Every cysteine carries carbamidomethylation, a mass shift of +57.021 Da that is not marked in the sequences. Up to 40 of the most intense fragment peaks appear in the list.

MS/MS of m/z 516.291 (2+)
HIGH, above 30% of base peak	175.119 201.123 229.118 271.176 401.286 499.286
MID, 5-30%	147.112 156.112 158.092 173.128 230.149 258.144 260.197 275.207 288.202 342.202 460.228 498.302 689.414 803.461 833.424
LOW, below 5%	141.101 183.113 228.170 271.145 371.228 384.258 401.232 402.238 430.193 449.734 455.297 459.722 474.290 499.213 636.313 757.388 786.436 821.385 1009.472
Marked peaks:
ion	m/z
y(1) +K	147.112
y(2) +K	275.207
y(6)	689.414
y(7) +N	803.461
y(7)(2+)	402.238
b(2) +DL	229.118
b(4) +NS	430.193
y(7)-NH3	786.436
a(2)	201.123
Putative peptide: DLNSEVVKK (confidence 0.99)
PTMs: none
Calculated mass: 1030.5659 Da
Share of listed intensity explained: 27%
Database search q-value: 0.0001
From protein: Thiol:disulfide interchange protein (B9G79_14560, A0A1Z3NB67)
Residues: 204-212
Organism: Bdellovibrio bacteriovorus

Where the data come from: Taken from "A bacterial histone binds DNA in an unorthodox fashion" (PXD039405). The sample: organism: Bdellovibrio bacteriovorus; material: cells; extract: whole cell extract; method: Q Exactive, HCD, 120 min gradient. The protease here was trypsin. The method of fragmentation was HCD.